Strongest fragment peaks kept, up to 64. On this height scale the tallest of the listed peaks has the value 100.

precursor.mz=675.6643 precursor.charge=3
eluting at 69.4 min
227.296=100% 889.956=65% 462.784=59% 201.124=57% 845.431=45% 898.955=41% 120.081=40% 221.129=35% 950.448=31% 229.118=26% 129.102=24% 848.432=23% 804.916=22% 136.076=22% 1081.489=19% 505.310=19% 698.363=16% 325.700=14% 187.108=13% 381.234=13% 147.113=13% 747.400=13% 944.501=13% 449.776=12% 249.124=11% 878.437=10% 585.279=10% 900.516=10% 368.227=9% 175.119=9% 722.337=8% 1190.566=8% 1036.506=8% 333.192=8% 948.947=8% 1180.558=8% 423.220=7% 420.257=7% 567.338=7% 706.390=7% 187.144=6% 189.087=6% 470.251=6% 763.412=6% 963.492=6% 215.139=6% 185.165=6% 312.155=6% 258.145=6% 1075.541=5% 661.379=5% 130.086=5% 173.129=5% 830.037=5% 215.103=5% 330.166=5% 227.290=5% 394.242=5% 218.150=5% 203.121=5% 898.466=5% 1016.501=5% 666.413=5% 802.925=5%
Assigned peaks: 147.113 [y1 +K], 333.192 [y2 +W], 470.251 [y3 +H], 585.279 [y4 +D], 698.363 [y5 +L], 845.431 [y6 +F], 423.220 [y6(2+)], 944.501 [y7 +V], 1075.541 [y8 +M], 1190.566 [y9 +D], 948.947 [y15(2+)], 722.337 [b6], 950.448 [b8 +LD], 1081.489 [b9 +M], 1180.558 [b10 +V], 129.102 [y1-H2O], 130.086 [y1-NH3], 312.155 [internal DTL-H2O], 330.166 [internal DTL], 120.081 [imm(F)], 136.076 [imm(Y)]
ID: KYDVDTLDMVFLDHWK
Posterior probability: 0.99
Mods: none
Formula: C94H137N21O27S
Precursor error: -0.1 ppm
Backbone bonds with an ion: 11 of 15
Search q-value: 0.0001
Protein match: Catechol O-methyltransferase (COMT, P21964)
Protein positions: 179-194
Neutral mass: 2023.971 Da
Residues whose order the peaks leave open: Y2-T6

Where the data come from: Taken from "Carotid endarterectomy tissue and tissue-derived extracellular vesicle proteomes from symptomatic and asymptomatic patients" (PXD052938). Species sampled: Homo sapiens. enzyme=trypsin. Instrument: Orbitrap Exploris 480; fragmentation: HCD.